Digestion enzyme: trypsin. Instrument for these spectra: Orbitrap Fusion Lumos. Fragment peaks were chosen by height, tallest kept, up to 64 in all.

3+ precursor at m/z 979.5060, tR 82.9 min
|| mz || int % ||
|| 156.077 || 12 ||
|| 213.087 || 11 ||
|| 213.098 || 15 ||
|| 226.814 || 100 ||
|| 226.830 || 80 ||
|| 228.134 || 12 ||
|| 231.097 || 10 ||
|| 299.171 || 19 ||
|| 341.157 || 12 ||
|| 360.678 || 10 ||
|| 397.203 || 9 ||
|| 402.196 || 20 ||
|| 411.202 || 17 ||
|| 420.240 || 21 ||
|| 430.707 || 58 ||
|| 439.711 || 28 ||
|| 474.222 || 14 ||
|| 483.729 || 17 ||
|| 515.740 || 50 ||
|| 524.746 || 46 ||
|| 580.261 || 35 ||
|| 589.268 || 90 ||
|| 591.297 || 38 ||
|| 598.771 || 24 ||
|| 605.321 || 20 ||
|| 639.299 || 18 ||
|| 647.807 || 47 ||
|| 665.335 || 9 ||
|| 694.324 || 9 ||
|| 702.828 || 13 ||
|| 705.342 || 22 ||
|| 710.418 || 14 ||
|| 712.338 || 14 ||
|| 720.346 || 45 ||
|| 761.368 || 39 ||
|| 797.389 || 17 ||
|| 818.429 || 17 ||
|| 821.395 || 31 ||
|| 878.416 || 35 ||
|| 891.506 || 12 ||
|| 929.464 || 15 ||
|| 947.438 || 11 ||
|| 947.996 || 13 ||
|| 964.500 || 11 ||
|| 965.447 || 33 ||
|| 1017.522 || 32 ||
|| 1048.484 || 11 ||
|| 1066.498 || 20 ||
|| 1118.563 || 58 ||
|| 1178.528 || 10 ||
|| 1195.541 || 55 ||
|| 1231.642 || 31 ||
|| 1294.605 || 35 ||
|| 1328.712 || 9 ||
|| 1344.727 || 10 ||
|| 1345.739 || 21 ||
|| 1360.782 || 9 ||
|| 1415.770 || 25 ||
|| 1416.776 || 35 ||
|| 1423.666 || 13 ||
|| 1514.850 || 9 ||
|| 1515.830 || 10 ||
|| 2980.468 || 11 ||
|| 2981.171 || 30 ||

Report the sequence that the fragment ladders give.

The neutral mass is 2935.496 Da for the 3+ precursor at m/z 979.5060.

y series | from C-terminus | start H2O + H+ (19.018):
y1 156.077: +137.059 = H
y2 213.098: +57.021 = G
y3 341.157: +128.059 = Q
y5 591.297: +250.140 = a gap that could be H + L/I
y6 705.342: +114.045 = N
y7 818.429: +113.087 = L/I
y9 1017.522: +199.093 = a gap that could be A + Q
y10 1118.563: +101.041 = T
y11 1231.642: +113.079 = L/I
y12 1344.727: +113.085 = L/I
y13 1415.770: +71.043 = A
y14 1514.850: +99.080 = V
From the last y ion to the intact peptide (MH+): 1421.65 = residues left unassigned

b-ion series, N-terminus onward, starting at 1.007 (a proton):
b1 420.240: +419.233 = D with the terminal +304.21
b3 605.321: +185.081 = a gap that could be A + N, or G + Q
b4 720.346: +115.025 = D
b5 821.395: +101.049 = T
b6 878.416: +57.021 = G
b7 965.447: +87.031 = S
b8 1066.498: +101.051 = T
b9 1195.541: +129.043 = E
b10 1294.605: +99.064 = V

The complement of y 1514.850 lies 128.06 from b 1294.605: Q

From these steps alone: (tmtpro)-D(185.081 Da)DTGSTEVQVALLT(199.093 Da)LN(250.140 Da)QGH. Any L could be I.

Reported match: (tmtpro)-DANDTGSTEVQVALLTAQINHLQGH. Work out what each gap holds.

- AN: calculated 185.080, observed 185.081
- AQ: calculated 199.096, observed 199.093
- HL: calculated 250.143, observed 250.140
The whole peptide comes to 2935.496 Da, against 2935.496 measured.

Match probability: 99%
Peak annotations:
156.077 y1
213.098 y2
299.171 internal QVA
341.157 y3
420.240 b1
591.297 y5
605.321 b3
705.342 y6
720.346 b4
818.429 y7
821.395 b5
878.416 b6
929.464 y8-NH3
947.438 b7-H2O
965.447 b7
1017.522 y9
1048.484 b8-H2O
1066.498 b8
1118.563 y10
1195.541 b9
1231.642 y11
1294.605 b10
1344.727 y12
1415.770 y13
1416.776 y13 13C
1514.850 y14